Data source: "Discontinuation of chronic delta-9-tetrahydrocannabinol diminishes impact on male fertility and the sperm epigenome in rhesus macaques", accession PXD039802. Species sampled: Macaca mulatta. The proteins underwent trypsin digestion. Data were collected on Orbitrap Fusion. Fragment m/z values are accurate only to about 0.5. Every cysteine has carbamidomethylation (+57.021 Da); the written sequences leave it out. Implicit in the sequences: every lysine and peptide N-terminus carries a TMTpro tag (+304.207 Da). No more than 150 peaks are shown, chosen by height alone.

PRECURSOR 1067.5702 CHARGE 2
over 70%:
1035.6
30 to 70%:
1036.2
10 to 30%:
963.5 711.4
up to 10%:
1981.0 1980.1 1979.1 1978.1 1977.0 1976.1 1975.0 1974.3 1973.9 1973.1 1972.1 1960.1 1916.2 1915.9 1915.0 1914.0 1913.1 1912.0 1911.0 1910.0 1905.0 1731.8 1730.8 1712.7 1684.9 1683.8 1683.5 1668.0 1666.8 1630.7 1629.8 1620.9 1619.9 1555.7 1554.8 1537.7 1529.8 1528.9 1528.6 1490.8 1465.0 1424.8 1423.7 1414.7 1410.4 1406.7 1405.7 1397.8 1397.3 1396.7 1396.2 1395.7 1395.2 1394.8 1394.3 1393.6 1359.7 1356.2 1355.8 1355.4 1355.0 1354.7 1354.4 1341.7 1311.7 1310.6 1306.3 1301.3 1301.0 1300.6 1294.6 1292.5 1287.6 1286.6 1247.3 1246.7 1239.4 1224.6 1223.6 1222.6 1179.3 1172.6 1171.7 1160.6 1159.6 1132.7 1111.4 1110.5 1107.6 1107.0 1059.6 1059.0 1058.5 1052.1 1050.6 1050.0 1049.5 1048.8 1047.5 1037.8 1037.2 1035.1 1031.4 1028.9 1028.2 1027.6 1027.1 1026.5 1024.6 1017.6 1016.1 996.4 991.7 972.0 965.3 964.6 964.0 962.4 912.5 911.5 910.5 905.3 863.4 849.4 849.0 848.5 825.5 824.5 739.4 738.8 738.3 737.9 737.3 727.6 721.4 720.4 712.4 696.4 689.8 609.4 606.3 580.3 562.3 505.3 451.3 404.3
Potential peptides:
1. VTTNQDM[Oxidation]LSIMEK (confidence 99%)
Molecular formula: C78[13C]14H158N18[15N]4O30S2; Mass error: -2.3 ppm; Backbone bonds with an ion: 11 of 12; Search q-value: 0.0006; Measured neutral mass: 2133.126 Da
Peaks accounted for: y_3 at 711.4 | b_6 at 963.5 | y_12 at 1730.8 | y_7 at 1171.7 | a_10 at 1395.7 | y_5 at 911.5 | b_12 at 1683.8 | y_1 at 451.3 | b_8 at 1223.6 | b_10-H2O at 1405.7 | b_5 at 848.5 | b_10 at 1423.7 | y_4 at 824.5 | b_11 at 1554.8 | y_2 at 580.3 | y_12 isotope at 1731.8 | y_8 at 1286.6 | b_12-NH3 at 1666.8 | b_9 at 1310.6 | y_3 isotope at 712.4 | y_11 at 1629.8 | b_1 at 404.3 | y_6 at 1024.6 | b_4 at 720.4 | y_5 isotope at 912.5 | y_7 isotope at 1172.6 | b_12 isotope at 1684.9 | b_11 isotope at 1555.7 | b_8 isotope at 1224.6 | y_11 isotope at 1630.7 | y_8 isotope at 1287.6 | b_12-NH3 isotope at 1668.0 | y_4 isotope at 825.5 | b_10 isotope at 1424.8 | b_4 isotope at 721.4 | b_9 isotope at 1311.7